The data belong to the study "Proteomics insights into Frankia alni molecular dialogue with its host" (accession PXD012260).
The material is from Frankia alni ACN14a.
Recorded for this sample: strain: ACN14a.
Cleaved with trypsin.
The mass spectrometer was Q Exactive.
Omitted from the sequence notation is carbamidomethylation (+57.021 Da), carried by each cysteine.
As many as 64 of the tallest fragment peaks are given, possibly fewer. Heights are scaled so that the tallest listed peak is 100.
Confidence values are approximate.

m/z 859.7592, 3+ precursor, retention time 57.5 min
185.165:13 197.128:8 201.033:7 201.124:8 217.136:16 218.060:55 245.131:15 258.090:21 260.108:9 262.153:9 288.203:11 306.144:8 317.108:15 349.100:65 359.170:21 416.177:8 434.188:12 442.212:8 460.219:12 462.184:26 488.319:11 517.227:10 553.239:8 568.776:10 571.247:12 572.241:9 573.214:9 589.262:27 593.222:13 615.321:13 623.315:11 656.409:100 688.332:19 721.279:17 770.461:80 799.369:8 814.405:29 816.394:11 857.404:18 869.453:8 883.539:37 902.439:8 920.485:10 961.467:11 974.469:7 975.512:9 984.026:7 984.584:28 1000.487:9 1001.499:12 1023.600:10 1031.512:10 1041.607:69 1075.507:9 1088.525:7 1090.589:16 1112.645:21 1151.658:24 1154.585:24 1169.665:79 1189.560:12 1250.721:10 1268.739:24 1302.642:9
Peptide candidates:
  GCMIMQPFNTEVGAGTLNPATVLR (near certain, 99%)
Modified residues: only the fixed ones; Chemical formula: C110H181N31O34S3; Theoretical neutral mass: 2576.2549 Da; Mass error: +0.3 ppm; Matched intensity: 61%; Bonds covered: 14 of 23; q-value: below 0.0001; Protein: Multifunctional fusion protein (glyQS, Q0RP65); Protein positions: 19-42; Measured neutral mass: 2576.256 Da
Fragment assignments: 656.409 (y6); 1169.665 (y12); 1041.607 (y10); 349.100 (b3); 218.060 (b2); 883.539 (y8); 984.584 (y9); 589.262 (int PFNTE); 462.184 (b4); 1151.658 (y12-H2O); 1268.739 (y13); 359.170 (int PFN); 1112.645 (y11); 688.332 (int PFNTEV); 721.279 (b6); 217.136 (int MI-CO); 245.131 (int MI); 593.222 (b5); 434.188 (a4); 460.219 (int PFNT); 288.203 (y2); 488.319 (y4); 1023.600 (y10-H2O); 1250.721 (y13-H2O); 920.485 (y18-NH3²⁺); 260.108 (int MQ); 201.124 (int TV); 984.026 (y19-H2O²⁺)